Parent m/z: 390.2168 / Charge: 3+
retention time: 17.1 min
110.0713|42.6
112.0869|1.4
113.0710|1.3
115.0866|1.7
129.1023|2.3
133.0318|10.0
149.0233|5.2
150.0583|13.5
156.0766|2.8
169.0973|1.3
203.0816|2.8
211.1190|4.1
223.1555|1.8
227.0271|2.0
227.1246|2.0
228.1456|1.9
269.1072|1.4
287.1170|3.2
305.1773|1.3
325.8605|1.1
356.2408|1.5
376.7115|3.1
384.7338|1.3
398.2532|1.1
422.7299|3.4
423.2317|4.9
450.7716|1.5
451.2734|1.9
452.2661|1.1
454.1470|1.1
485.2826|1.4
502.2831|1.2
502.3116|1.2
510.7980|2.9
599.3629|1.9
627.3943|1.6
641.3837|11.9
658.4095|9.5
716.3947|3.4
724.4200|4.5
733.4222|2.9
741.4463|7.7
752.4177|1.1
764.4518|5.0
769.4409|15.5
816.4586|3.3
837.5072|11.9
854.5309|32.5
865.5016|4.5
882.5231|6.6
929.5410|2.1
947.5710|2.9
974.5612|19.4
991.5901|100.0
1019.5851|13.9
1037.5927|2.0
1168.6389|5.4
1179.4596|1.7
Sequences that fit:
* ARKERQLHM (0.99)
Calculated mass: 1167.6295 Da
Precursor error: -0.8 ppm
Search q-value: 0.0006
Matched peaks: 110.0713: immonium H; 112.0869: immonium R-17; 150.0583: y1; 211.1190: b2-17; 228.1456: b2; 269.1072: y2-18; 287.1170: y2; 356.2408: b3; 376.7115: b6-17^2+; 398.2532: internal RQL; 485.2826: b4; 641.3837: b5; 741.4463: a6; 752.4177: b6-17; 769.4409: b6; 854.5309: a7; 865.5016: b7-17; 882.5231: b7; 991.5901: a8; 1019.5851: b8; 1168.6389: parent

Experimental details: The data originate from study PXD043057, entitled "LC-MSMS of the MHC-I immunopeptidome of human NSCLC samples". Material from Homo sapiens was analysed. Recorded for this sample: material: lung tumor tissue; clinical group: non-small cell lung carcinoma; extract: MHC class I immunoprecipitation (W6/32), eluted peptides. There was no protease digestion in this experiment. The instrument used was orbitrap.